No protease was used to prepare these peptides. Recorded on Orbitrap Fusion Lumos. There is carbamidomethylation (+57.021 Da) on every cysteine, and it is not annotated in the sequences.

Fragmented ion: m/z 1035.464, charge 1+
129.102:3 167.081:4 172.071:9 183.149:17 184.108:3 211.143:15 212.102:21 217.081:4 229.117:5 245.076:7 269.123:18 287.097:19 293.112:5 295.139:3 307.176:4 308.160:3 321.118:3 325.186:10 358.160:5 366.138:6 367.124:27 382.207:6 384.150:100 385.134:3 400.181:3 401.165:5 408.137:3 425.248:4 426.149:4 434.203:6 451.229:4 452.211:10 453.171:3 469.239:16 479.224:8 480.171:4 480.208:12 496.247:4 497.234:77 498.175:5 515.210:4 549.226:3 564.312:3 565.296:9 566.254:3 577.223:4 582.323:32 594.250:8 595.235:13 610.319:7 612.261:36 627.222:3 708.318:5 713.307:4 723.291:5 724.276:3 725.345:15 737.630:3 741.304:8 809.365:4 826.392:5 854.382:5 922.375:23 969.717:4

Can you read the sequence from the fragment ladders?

The precursor sits at m/z 1035.464 with charge 1+, so the neutral mass is 1034.457 Da.

b series, N-terminal end first, starting from the mass of a proton (1.007):
b2 211.143: +210.136 = a gap that fits L/I + P (order open)
b3 325.186: +114.043 = N
b4 382.207: +57.021 = G
b5 497.234: +115.027 = D
b6 610.319: +113.085 = L/I
b7 725.345: +115.026 = D
b8 854.382: +129.037 = E
Last b ion to MH+ minus water: 163.07 = Y

Sequence with mass gaps: {210.136}NGDLDEY. Any L could be I.

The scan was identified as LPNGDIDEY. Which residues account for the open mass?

210.136 = LP (calculated 210.137)
Calculated mass 1034.456 Da; observed 1034.457 Da.

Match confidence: 0.99
Peaks accounted for:
* 384.150 = internal PNGD
* 497.234 = b5
* 612.261 = internal PNGDID
* 582.323 = a6
* 922.375 = y8
* 287.097 = internal NGD
* 269.123 = internal PNG
* 183.149 = a2
* 469.239 = a5
* 725.345 = b7
* 211.143 = b2
* 480.208 = b5-NH3
* 325.186 = b3
* 479.224 = b5-H2O
* 610.319 = b6
* 382.207 = b4
* 358.160 = internal IDE
* 293.112 = y2-H2O
* 826.392 = a8
* 708.318 = b7-NH3
* 854.382 = b8
* 401.165 = internal GDID
* 426.149 = y3
* 408.137 = y3-H2O
* 400.181 = internal NGDI